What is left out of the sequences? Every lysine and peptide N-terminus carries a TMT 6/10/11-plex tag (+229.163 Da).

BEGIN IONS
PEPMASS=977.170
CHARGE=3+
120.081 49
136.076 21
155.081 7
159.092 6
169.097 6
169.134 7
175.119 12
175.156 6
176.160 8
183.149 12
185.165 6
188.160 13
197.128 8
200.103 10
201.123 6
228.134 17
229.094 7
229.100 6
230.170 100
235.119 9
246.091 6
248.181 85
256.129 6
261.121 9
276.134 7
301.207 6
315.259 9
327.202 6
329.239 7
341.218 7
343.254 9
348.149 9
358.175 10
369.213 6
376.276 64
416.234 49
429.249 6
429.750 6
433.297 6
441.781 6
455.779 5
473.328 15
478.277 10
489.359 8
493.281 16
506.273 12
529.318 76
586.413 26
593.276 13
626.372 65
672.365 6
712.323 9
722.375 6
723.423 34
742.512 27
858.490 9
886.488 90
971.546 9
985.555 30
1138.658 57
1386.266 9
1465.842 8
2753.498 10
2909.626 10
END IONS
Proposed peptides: {"ADLPPYVLNMLNNFPSALHPMAQF": "90%"}
Formula: C133[13C]4H206N31[15N]O35S2
Calculated mass: 2928.4869 Da
Intensity explained: 49%
Specificity: one end was not made by the enzyme
Peak labels:
120.081,imm F
136.076,imm Y
230.170,tag ion
256.129,PSA internal
276.134,y2-18
301.207,b1
327.202,VLN internal
358.175,PPY internal
369.213,PSAL internal
416.234,b2
506.273,PSALH internal
529.318,b3
593.276,y5
626.372,b4
723.423,b5
858.490,a6
886.488,b6
985.555,b7

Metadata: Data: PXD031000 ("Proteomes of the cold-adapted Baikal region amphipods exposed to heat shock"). Sample details: organism: Eulimnogammarus verrucosus; material: whole body; mixed conditions: heat shock (24.6 °C, 24 h), control 6 °C before and after exposition, pooled reference. Peptides were generated by digestion with trypsin. The spectra were recorded on Q Exactive. Note that fragments of known charge are reported as if singly charged.